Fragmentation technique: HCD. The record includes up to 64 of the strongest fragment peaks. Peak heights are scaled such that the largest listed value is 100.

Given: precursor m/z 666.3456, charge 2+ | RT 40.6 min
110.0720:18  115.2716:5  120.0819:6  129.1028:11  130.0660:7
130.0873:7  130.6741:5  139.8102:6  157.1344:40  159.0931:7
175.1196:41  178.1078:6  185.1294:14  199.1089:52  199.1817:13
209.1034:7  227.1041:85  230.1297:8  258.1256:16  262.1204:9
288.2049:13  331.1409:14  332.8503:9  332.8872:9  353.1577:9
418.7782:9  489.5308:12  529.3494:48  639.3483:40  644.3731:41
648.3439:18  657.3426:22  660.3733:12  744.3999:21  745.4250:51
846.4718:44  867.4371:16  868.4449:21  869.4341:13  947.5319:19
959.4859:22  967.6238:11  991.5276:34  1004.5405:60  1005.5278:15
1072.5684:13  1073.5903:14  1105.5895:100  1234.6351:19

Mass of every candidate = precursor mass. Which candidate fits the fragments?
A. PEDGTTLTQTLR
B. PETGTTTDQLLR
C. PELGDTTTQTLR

(B)

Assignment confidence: very strong
Fragment assignments: y10 (1105.59); b2 (227.10); y9 (1004.54); a2 (199.11); y6 (745.43); y4 (529.35); y7 (846.47); y5 (644.37); y1 (175.12); parent-H2O²⁺ (657.34); y11 (1234.64); y8 (947.53); y2 (288.20)